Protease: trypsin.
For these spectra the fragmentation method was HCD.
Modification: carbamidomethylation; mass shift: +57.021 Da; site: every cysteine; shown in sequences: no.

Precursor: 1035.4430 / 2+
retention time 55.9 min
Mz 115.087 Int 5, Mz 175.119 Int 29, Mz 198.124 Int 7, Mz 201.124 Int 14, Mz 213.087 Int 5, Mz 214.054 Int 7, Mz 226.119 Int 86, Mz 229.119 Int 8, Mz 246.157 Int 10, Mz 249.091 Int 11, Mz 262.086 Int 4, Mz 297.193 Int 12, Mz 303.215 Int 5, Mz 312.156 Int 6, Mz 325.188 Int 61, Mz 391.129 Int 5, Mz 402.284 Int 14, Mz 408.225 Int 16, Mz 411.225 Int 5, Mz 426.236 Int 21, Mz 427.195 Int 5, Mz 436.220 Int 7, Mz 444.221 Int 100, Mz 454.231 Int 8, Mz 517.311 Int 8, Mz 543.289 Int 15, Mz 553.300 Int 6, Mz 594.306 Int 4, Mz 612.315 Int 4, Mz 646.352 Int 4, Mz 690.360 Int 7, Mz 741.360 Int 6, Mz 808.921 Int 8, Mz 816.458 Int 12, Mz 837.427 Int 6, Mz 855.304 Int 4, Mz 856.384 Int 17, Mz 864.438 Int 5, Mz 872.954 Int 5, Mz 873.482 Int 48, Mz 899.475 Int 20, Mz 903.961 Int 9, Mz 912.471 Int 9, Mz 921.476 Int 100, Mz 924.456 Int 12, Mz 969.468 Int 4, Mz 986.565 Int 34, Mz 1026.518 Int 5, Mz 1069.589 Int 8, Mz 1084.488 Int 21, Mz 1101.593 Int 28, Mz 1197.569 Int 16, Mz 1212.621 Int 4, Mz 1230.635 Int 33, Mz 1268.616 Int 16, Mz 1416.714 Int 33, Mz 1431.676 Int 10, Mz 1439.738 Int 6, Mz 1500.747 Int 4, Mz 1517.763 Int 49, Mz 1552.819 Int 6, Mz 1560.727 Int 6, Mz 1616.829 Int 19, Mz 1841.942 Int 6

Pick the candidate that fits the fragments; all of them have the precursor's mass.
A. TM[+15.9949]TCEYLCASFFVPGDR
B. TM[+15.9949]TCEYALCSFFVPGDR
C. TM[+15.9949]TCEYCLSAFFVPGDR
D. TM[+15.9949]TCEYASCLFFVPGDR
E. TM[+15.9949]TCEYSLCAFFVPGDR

Choice B (TM[+15.9949]TCEYALCSFFVPGDR). Match counts for b and y ions: 10 for A, 12 for B, 9 for C, 10 for D and 9 for E.

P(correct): 0.99
What each peak is:
175.119	y1
249.091	b2
391.129	int TCE
427.195	y4-NH3
444.221	y4
543.289	y5
690.360	y6
837.427	y7
855.304	b7-H2O
924.456	y8
1084.488	y9
1197.569	y10
1268.616	y11
1431.676	y12
1560.727	y13